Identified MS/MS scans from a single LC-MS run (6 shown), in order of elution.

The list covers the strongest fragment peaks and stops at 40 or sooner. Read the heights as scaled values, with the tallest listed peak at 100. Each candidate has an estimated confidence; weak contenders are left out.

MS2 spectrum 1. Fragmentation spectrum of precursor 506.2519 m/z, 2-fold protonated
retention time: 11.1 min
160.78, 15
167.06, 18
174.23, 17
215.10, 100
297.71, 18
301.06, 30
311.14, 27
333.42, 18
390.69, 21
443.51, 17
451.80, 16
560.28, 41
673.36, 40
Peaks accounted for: {"y5": 560.28, "y6 +L": 673.36, "b8(2+)": 390.69}
Best hit: GGSHLEQAGR [0.90]
PTMs: none
Precursor error: -0.1 ppm
Bond coverage: 3 of 9
Order not shown by the fragments: G1-H4, E6-A8, G9-R10

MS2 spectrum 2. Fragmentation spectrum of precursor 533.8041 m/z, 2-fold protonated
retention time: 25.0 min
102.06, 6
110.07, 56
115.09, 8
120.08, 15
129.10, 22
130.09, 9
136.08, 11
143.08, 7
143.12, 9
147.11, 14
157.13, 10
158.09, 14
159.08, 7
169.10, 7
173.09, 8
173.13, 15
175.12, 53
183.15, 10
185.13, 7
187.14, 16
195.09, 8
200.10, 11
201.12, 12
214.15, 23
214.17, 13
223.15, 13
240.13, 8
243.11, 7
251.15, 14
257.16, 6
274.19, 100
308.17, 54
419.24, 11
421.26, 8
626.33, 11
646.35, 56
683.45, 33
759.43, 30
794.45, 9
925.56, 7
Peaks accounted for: {"y1 +R": 175.12, "y2 +V": 274.19, "y6": 646.35, "y7 +L": 759.43, "b3 +LGH": 308.17, "b4 +L": 421.26, "y1-NH3": 158.09, "y2-NH3": 257.16, "a2": 143.12, "internal-IS-CO": 173.13, "internal-GH": 195.09, "internal-IS": 201.12, "internal-HL-CO": 223.15, "internal-HL": 251.15, "immonium H": 110.07}
Best hit: LGHLGISDVR [0.90]
PTMs: none
Precursor error: +0.5 ppm
Bond coverage: 4 of 9
Order not shown by the fragments: L1-H3, G5-D8

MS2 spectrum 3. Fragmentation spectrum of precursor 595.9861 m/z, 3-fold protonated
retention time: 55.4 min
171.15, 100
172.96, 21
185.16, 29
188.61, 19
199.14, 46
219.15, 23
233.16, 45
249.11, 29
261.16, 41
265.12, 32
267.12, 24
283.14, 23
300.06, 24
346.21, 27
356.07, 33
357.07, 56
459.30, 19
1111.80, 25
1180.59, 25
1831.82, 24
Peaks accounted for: {"y12": 1180.59, "b2 +VV": 199.14, "b3 +F": 346.21, "b4 +L": 459.30, "a2": 171.15, "internal-PGQ": 283.14}
Best hit: VVFLFPGQGAQHVGMAK [0.90]
PTMs: none
Precursor error: -1.7 ppm
Bond coverage: 4 of 16
Order not shown by the fragments: P6-K17

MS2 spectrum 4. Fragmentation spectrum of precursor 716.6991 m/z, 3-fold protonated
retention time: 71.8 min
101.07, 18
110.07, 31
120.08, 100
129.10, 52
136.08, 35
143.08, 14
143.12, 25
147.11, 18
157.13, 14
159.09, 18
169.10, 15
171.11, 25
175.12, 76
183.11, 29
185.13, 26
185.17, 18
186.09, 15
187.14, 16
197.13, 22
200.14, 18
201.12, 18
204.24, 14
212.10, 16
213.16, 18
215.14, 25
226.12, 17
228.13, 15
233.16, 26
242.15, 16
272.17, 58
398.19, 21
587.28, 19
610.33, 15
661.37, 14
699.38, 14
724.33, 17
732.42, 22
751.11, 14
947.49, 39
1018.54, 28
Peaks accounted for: {"y1 +R": 175.12, "y5": 661.37, "y6 +A": 732.42, "y9 +GSA": 947.49, "y10 +A": 1018.54, "b2 +QV": 228.13, "b7": 699.38, "a1": 101.07, "a2": 200.14}
Best hit: QVATDLAAQTMAGSAAMLLER [0.90]
PTMs: none
Precursor error: +1.9 ppm
Bond coverage: 7 of 20
Order not shown by the fragments: Q1-V2, A3-A7, A8-M11, G13-A15, M17-E20

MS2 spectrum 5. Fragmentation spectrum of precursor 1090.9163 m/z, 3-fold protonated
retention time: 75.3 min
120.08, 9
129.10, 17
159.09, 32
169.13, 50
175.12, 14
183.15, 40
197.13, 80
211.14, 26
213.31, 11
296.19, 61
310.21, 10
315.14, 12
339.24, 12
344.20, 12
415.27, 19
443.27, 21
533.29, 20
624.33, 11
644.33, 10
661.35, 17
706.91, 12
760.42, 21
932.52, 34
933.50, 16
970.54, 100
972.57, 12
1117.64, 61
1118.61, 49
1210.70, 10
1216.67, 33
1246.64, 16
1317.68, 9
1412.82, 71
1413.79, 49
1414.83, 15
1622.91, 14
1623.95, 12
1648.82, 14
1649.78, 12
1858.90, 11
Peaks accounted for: {"y5": 533.29, "y6 +Q": 661.35, "y7 +V": 760.42, "y9 +PI": 970.54, "y10 +F": 1117.64, "y11 +V": 1216.67, "y13 +PV": 1412.82, "y13(2+)": 706.91, "b3 +KPI": 339.24, "b8": 932.52, "b9 +W": 1118.61, "b10 +Q": 1246.64, "b11 +A": 1317.68, "b16": 1858.90, "y1-H2O": 129.10, "y6-NH3": 644.33, "internal-PV-CO": 169.13, "internal-PI-CO": 183.15, "internal-PV": 197.13, "internal-PI": 211.14, "internal-PVV": 296.19, "internal-LPV": 310.21, "internal-PVVF": 443.27, "internal-PIVQGE": 624.33, "immonium F": 120.08, "immonium W": 159.09}
Best hit: KPITYDTLWQADTDPLPVVFPIVQGELSK [0.90]
PTMs: none
Precursor error: +1.4 ppm
Bond coverage: 12 of 28
Order not shown by the fragments: K1-I3, T4-L8, D12-L16, P17-V18, P21-I22, G25-K29

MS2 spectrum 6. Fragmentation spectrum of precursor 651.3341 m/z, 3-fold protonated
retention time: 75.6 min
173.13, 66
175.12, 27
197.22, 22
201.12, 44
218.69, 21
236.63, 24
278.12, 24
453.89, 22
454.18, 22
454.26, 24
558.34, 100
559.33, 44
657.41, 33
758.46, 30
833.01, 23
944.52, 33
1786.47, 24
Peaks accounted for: {"y1 +R": 175.12, "y5": 558.34, "y6 +V": 657.41, "y7 +T": 758.46, "y9 +GE": 944.52, "b3 +GGY": 278.12, "internal-TV-CO": 173.13, "internal-TV": 201.12}
Best hit: GGYAGM(+15.99)LVGSVGETVAQLAR [0.90]
PTMs: oxidation on M6
Precursor error: -1.5 ppm
Bond coverage: 6 of 19
Order not shown by the fragments: G1-Y3, A4-V11, G12-E13, A16-A19

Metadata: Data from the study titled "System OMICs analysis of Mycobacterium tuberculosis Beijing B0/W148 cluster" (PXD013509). Taxonomy: Mycobacterium tuberculosis. Conditions of this sample: material: cells; medium: Middlebrook 7H9 with OADC; extract: whole-cell lysate, in-gel trypsin digest. Proteins were cut into peptides with trypsin. The measurements were made on Q Exactive.